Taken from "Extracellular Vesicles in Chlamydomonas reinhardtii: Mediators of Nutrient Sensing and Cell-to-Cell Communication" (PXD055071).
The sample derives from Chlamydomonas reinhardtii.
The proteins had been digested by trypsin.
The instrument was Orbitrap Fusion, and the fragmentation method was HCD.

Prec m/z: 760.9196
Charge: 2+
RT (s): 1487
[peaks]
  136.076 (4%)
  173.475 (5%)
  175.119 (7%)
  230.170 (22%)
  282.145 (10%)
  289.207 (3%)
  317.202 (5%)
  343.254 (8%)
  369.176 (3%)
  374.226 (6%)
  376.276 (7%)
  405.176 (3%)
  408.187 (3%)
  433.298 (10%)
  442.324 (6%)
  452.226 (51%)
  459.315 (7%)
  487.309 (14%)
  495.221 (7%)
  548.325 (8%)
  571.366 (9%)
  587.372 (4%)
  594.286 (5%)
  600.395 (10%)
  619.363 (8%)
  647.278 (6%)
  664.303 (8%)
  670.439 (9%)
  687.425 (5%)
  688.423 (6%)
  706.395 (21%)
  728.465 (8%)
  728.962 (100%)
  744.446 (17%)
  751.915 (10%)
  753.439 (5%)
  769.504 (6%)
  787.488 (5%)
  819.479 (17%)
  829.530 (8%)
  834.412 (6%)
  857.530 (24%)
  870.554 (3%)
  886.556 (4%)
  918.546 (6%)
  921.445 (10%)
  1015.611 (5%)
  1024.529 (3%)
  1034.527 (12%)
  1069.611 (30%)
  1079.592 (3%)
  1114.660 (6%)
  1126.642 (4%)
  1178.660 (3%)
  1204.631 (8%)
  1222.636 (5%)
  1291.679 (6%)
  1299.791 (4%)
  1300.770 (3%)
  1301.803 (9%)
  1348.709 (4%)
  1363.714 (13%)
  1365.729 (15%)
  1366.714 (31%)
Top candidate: [TMT6plex]-SGILSGLPDGYGR [0.99]
Mods: a TMT 6/10/11-plex tag on the N-terminus | Elemental formula: C64[13C]4H110N17[15N]O21 | Calculated monoisotopic mass: 1519.8197 Da | Mass error: +3.2 ppm | Explained intensity: 40% | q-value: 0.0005 | Measured neutral mass: 1519.825 Da | Order not shown by the fragments: P8-D9, Y11-G12
What each peak is: 175.119 [y1 +R]; 452.226 [y4 +GYG]; 664.303 [y6 +PD]; 834.412 [y8 +GL]; 921.445 [y9 +S]; 1034.527 [y10 +L]; 1204.631 [y12 +GI]; 317.202 [b1 +[TMT6plex]-S]; 374.226 [b2 +G]; 487.309 [b3 +I]; 600.395 [b4 +L]; 687.425 [b5 +S]; 744.446 [b6 +G]; 857.530 [b7 +L]; 1069.611 [b9 +PD]; 1126.642 [b10 +G]; 647.278 [y6-NH3]; 289.207 [a1]; 459.315 [a3]; 751.915 [p-H2O++]; 136.076 [Y immonium]; 230.170 [cleaved tag]
Probably co-isolated: [TMT6plex]-LVEVVTGM[Oxidation]AK[TMT6plex], charge 2, m/z 760.96; its peaks: 376.276 [y1]; 442.324 [b2]; 571.366 [b3]; 670.439 [b4]; 769.504 [b5]; 870.554 [b6]; 1079.592 [y8]; 1178.660 [y9]